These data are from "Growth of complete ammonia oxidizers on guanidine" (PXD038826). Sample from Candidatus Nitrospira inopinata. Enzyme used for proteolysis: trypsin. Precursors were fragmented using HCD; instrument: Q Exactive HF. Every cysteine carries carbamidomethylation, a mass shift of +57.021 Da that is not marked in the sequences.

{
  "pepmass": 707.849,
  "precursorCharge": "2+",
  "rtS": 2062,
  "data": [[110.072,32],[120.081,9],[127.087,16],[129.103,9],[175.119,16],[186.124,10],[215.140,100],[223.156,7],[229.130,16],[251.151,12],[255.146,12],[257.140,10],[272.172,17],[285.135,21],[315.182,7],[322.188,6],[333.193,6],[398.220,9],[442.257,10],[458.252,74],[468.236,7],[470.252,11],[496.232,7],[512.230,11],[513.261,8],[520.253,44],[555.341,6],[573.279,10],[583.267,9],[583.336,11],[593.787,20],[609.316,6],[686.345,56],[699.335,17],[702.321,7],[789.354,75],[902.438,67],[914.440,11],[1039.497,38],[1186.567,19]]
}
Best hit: GK[Carbamyl]FHLSEDWPR (0.80); alternatively [Carbamyl]-GKFHLSEDWPR (0.05)
Measured neutral mass: 1413.683 Da
Matched peaks, assuming the first: 110.072 imm. H | 120.081 imm. F | 175.119 y1 | 223.156 internal HL-28 | 229.130 b2 | 251.151 internal HL | 255.146 y2-17 | 257.140 internal FH-28 | 272.172 y2 | 285.135 internal FH | 398.220 internal FHL | 458.252 y3 | 496.232 b4-17 | 513.261 b4 | 520.253 y8^2+ | 573.279 y4 | 593.787 y9^2+ | 609.316 b5-17 | 699.335 prec-17^2+ | 702.321 y5 | 789.354 y6 | 902.438 y7 | 1039.497 y8 | 1186.567 y9